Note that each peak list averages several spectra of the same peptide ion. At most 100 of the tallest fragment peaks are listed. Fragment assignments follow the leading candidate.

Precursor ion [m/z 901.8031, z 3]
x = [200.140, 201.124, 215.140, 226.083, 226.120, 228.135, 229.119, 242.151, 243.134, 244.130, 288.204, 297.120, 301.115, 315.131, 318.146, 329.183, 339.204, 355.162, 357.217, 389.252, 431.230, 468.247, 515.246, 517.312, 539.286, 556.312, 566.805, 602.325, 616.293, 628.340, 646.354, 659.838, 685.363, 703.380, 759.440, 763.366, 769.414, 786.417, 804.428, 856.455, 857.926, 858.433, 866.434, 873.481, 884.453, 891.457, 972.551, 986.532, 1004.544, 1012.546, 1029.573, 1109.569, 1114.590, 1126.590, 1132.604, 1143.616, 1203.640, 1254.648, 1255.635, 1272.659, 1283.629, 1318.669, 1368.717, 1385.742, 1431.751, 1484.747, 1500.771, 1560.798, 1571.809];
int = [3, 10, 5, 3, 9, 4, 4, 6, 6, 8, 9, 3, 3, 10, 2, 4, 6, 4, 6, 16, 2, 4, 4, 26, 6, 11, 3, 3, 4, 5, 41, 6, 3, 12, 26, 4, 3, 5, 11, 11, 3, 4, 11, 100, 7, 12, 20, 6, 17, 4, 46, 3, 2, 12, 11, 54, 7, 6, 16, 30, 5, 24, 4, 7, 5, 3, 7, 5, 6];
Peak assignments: [(288.204, "y2"), (389.252, "y3"), (517.312, "y4"), (646.354, "y5"), (759.440, "y6"), (873.481, "y7"), (972.551, "y8"), (1029.573, "y9"), (1143.616, "y10"), (1272.659, "y11"), (1385.742, "y12"), (1500.771, "y13"), (1571.809, "y14"), (244.130, "b2"), (357.217, "b3"), (556.312, "b5"), (703.380, "b6"), (804.428, "b7"), (891.457, "b8"), (1004.544, "b9"), (1132.604, "b10"), (566.805, "b10^2"), (1203.640, "b11"), (602.325, "b11^2"), (1318.669, "b12"), (659.838, "b12^2"), (1431.751, "b13"), (1560.798, "b14"), (866.434, "b16^2"), (628.340, "y5-H2O"), (856.455, "y7-NH3"), (1012.546, "y9-NH3"), (1126.590, "y10-NH3"), (1254.648, "y11-H2O"), (1255.635, "y11-NH3"), (1368.717, "y12-NH3"), (226.120, "b2-H2O"), (339.204, "b3-H2O"), (539.286, "b5-NH3"), (685.363, "b6-H2O"), (986.532, "b9-H2O"), (1114.590, "b10-H2O"), (857.926, "b16-NH3^2"), (200.140, "internal NL-CO"), (201.124, "internal SL"), (215.140, "internal TI"), (228.135, "internal NL"), (229.119, "internal DL"), (242.151, "internal LQ"), (243.134, "internal LE"), (301.115, "internal ENG"), (315.131, "internal QAD"), (329.183, "internal SLQ"), (858.433, "b16-NH3^2 13C")]
Leading candidate: DKLAQFTSLQADLENGVNLEQTIR [99%]
Calculated monoisotopic mass: 2702.3875 Da
Share of listed intensity explained: 92%
Cleavages seen: 20 of 23
From protein: Formate acetyltransferase 1 (pflB, P09373)
Protein positions: 196-219
Residues the ladder does not order: D1-K2, A4-Q5, I23-R24

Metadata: The biological material was derived from Escherichia coli. Fragmented using HCD.